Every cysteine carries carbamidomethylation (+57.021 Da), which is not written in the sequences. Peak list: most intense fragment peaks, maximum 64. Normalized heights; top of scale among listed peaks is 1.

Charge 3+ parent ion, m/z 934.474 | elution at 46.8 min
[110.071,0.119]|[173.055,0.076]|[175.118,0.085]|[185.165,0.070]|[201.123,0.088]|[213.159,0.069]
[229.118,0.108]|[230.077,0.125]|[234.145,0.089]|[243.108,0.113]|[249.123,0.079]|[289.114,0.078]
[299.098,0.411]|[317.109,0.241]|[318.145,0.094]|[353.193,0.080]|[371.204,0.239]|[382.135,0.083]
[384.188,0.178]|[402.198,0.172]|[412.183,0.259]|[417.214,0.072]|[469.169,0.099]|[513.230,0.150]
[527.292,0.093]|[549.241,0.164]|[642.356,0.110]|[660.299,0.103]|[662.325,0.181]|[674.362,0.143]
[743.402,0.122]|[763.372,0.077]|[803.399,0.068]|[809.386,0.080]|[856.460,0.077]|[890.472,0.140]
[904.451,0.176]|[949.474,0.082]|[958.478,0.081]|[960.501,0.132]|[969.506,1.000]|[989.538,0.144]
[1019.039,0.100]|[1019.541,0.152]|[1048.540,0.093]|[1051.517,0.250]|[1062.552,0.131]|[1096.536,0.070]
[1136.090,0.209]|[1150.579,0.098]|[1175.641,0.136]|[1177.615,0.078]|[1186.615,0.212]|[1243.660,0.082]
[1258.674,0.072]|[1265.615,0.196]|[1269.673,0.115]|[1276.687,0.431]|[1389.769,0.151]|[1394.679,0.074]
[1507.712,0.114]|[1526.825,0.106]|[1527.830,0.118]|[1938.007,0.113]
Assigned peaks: imm. H at 110.07, b2 at 173.06, internal SI at 201.12, b3 at 230.08, y2 at 234.15, internal TF at 249.12, a4 at 289.11, b4-H2O at 299.10, b4 at 317.11, y3-H2O at 353.19, y3 at 371.20, b5-H2O at 412.18, b6-H2O at 513.23, internal PEGQH at 549.24, y6 at 642.36, b7-H2O at 660.30, internal PEGQHI at 662.33, y7 at 743.40, b15^2 at 763.37, y16^2 at 856.46, y8 at 890.47, y18-H2O^2 at 960.50, y18^2 at 969.51, y9 at 989.54, y19^2 at 1019.04, y19^2 M+1 at 1019.54, y20^2 at 1062.55, y21^2 at 1136.09, y11 at 1175.64, y22-H2O^2 at 1177.62, y22^2 at 1186.62, y12-H2O at 1258.67, y12 at 1276.69, y13 at 1389.77, b15-H2O at 1507.71, y14 at 1526.83, y14 M+1 at 1527.83, y18 at 1938.01
Possible identities:
1. N(deam)GGSITFSVPEGQHITSVVFTGTLHSK | 98%
PTMs: deamidation on N1; Explained intensity: 69%; Bond coverage: 19 of 26; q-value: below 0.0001; Residues whose order the peaks leave open: N1-G2, P10-E11, G12-Q13, S17-V18, G22-L24, S26-K27

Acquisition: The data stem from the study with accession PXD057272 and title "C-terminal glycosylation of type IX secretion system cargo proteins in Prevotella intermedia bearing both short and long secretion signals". Organism(s): Prevotella intermedia ATCC 25611 = DSM 20706. Recorded for this sample: strain: ATCC 25611; medium: brain-heart infusion and tryptic soy broth with hemin, vitamin K and cysteine; time: 24 h growth. The proteins had been digested by trypsin. The instrument was Orbitrap Fusion Lumos.